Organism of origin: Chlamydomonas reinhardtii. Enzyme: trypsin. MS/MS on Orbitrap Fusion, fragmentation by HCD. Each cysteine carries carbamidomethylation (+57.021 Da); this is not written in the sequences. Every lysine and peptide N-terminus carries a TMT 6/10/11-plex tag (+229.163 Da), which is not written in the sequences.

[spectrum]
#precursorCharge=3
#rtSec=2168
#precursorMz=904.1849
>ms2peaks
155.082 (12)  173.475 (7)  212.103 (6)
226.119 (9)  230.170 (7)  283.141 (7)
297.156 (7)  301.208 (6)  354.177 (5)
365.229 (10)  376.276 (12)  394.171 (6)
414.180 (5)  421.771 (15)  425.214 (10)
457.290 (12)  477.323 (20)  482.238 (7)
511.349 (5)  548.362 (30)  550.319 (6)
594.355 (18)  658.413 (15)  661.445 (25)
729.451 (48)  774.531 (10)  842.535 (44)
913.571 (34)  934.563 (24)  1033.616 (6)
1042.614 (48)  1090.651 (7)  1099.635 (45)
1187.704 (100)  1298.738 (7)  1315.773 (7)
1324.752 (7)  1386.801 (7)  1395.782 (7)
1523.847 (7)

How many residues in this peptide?
It has 23 residues.

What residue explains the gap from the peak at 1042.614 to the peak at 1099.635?
The two peaks differ by 57.021; this matches glycine (G), residue mass 57.021.

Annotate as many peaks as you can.
y1 at 376.276 | y2 at 477.323 | y3 at 548.362 | y4 at 661.445 | y5 at 774.531 | y6 at 934.563 | y8 at 1090.651 | y9 at 1187.704 | y9++ at 594.355 | y10 at 1315.773 | y11 at 1386.801 | b1 at 301.208 | b3 at 511.349 | b4 at 658.413 | b5 at 729.451 | b6 at 842.535 | b7 at 913.571 | b8 at 1042.614 | b9 at 1099.635 | b12 at 1324.752 | b13 at 1395.782 | b14 at 1523.847 | y10-NH3 at 1298.738 | internal GP at 155.082 | internal GPG at 212.103 | internal QP at 226.119 | internal QPG at 283.141 | internal AQP at 297.156 | internal AQPG at 354.177 | internal PGVC at 414.180 | internal PGAAQ at 425.214 | intact tag at 230.170

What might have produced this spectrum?
APLFAIAEGPGAAQPGVCLLATK
Chance of being right: 99%
Lower-ranked matches: none close

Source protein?
BTB domain-containing protein (CHLRE_03g174200v5, A0A2K3DX97), residues 73 to 95.

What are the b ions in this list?
b1, b3, b4, b5, b6, b7, b8, b9, b12, b13 and b14.

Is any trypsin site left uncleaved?
Count: 0.